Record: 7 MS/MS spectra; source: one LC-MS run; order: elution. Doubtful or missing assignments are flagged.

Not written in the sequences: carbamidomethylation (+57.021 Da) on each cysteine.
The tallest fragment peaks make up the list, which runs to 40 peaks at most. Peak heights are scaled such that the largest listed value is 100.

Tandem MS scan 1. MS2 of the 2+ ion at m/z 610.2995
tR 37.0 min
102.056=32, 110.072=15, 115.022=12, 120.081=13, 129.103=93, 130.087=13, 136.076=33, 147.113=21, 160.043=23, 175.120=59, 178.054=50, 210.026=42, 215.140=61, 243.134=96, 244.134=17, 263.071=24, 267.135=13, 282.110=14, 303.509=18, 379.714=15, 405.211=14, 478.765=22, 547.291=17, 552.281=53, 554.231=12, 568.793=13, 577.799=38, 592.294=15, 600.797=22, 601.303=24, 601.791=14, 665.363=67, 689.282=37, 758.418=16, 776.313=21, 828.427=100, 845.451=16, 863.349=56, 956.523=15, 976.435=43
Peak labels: {"175.120": "y1 +R", "405.211": "y3 +TE", "552.281": "y4 +F", "665.363": "y5 +I", "828.427": "y6 +Y", "956.523": "y7 +K", "478.765": "y7^2", "263.071": "b2 +M[+15.9949]D", "554.231": "b4 +KY", "577.799": "p-64^2", "600.797": "p-18^2", "102.056": "Imm-E", "120.081": "Imm-F", "136.076": "Imm-Y", "601.303": "p-18^2 13C"}
Ranked matches:
  M[+15.9949]DKYIFTER with an M+1 precursor, 0.99
Molecular formula: C54H83N13O17S
Precursor neutral mass: 1218.584 Da (M+1 peak)
Residues whose order the peaks leave open: M1-D2, T7-E8

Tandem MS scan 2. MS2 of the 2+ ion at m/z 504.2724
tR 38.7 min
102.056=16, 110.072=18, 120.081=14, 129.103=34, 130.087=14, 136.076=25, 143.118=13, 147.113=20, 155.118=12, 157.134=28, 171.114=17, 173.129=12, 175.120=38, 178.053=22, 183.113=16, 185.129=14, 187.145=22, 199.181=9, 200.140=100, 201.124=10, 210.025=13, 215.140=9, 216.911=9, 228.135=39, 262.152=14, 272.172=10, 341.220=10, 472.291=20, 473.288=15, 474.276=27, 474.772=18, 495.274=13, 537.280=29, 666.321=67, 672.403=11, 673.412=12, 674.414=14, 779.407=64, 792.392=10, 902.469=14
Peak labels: {"175.120": "y1 +R", "537.280": "y4 +AQY", "666.321": "y5 +E", "779.407": "y6 +I", "228.135": "b2 +NL", "341.220": "b3 +I", "200.140": "a2", "102.056": "Imm-E", "136.076": "Imm-Y"}
Ranked matches:
  NLIEAQYR with an M+1 precursor, 0.95
Molecular formula: C44H71N13O14
Precursor neutral mass: 1006.530 Da (M+1 peak)
Residues whose order the peaks leave open: N1-L2, A5-Y7

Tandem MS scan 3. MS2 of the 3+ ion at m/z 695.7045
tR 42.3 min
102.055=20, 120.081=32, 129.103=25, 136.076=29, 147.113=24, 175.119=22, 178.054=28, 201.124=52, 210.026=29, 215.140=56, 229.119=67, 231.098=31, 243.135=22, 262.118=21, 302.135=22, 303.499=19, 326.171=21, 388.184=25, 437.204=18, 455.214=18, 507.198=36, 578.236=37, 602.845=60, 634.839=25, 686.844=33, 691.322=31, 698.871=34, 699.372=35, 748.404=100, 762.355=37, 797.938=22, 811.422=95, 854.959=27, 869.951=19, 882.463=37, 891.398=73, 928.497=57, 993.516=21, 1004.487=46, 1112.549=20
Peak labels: {"147.113": "y1 +K", "634.839": "y12^2", "698.871": "y13^2 +Q", "748.404": "y14^2 +V", "797.938": "y15^2 +V", "854.959": "y16^2 +N", "928.497": "y17^2 +F", "229.119": "b2 +VE", "129.103": "y1-18", "201.124": "a2", "102.055": "Imm-E", "120.081": "Imm-F", "699.372": "y13^2 13C"}
Ranked matches:
  VEFNVVQGNRGPQAENVVK with an M+1 precursor, 0.90
Molecular formula: C90H146N28O29
Precursor neutral mass: 2084.092 Da (M+1 peak)
Residues whose order the peaks leave open: V1-E2, G8-V18

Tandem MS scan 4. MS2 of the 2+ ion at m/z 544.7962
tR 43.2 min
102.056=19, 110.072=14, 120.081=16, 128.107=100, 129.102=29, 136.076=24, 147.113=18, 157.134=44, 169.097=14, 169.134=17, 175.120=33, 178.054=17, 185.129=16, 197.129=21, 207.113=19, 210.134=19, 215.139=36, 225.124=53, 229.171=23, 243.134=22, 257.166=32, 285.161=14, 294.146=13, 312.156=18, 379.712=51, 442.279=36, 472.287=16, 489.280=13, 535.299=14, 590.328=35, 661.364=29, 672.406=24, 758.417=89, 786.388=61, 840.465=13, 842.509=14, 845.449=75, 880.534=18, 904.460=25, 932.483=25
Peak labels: {"175.120": "y1 +R", "442.279": "y4 +PIG", "904.460": "y8", "185.129": "b2 +AI", "157.134": "a2"}
Ranked matches:
  AIDAM[+31.9898]IPIGR, 0.40
Precursor neutral mass: 1087.578 Da

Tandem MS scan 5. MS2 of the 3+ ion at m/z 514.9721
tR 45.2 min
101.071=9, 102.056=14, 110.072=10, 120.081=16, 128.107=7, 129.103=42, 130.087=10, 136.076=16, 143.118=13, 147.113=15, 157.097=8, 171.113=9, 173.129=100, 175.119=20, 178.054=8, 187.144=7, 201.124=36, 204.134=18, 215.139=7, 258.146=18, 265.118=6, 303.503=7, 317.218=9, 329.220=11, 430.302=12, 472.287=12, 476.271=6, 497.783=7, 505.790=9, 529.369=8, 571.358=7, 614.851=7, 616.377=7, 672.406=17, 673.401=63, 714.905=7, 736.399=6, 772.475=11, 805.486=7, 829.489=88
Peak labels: {"147.113": "y1 +K", "204.134": "y2 +G", "317.218": "y3 +I", "430.302": "y4 +L", "529.369": "y5 +V", "329.220": "y6^2 +Q", "614.851": "y12^2", "714.905": "y14^2 +SI", "201.124": "b2 +IS", "129.103": "y1-18", "130.087": "y1-17", "173.129": "a2", "101.071": "Imm-Q", "102.056": "Imm-E"}
Ranked matches:
  ISIKAEGADQVLIGK with an M+1 precursor, 0.99
Molecular formula: C68H120N18O22
Precursor neutral mass: 1541.894 Da (M+1 peak)
Residues whose order the peaks leave open: K4-D9

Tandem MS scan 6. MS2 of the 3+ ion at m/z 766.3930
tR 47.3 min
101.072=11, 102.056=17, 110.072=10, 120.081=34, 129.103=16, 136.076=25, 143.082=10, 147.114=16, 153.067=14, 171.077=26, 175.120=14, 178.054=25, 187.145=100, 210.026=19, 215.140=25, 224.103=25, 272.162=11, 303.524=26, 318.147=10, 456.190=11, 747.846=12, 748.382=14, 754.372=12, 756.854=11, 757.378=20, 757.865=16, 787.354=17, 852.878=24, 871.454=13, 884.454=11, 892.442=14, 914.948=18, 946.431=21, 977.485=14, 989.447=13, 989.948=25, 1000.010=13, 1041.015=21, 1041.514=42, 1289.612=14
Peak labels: {"147.114": "y1 +K", "871.454": "y8", "884.454": "y17^2", "977.485": "y19^2 +DA", "1041.514": "y21^2 +GA", "215.140": "b2 +TL", "272.162": "b3 +G", "129.103": "y1-18", "757.378": "y7-17", "187.145": "a2", "101.072": "Imm-Q", "110.072": "Imm-H"}
Ranked matches:
  TLGADAGVMISASHNPVQDN[+0.9840]GIK with an M+1 precursor, 0.65
Precursor neutral mass: 2296.157 Da (M+1 peak)

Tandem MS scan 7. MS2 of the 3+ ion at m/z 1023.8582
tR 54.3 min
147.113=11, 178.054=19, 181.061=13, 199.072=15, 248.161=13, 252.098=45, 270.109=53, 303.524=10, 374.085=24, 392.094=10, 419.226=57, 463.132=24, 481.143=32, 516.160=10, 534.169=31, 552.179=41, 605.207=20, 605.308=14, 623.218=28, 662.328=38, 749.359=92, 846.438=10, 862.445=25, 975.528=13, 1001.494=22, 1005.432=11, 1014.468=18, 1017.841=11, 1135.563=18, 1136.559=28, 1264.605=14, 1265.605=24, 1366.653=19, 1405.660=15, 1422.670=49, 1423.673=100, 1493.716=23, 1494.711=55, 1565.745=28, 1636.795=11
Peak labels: {"1136.559": "b10", "846.438": "b15^2", "1017.841": "p-17^3"}
Ranked matches:
  MGAVQNRLEHTINNLQTASENLTAAESR with an M+1 precursor, 0.30
Precursor neutral mass: 3068.553 Da (M+1 peak)

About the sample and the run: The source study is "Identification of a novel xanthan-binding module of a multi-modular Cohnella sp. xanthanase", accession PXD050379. The sample analysed here came from Cohnella sp. Sample conditions: strain: 56 VKM B-36720; genome: JAZDQE000000000; material: culture supernatant (secretome); extract: in-gel tryptic digest. Proteolysis: trypsin. Instrument and fragmentation method: Q Exactive HF, HCD.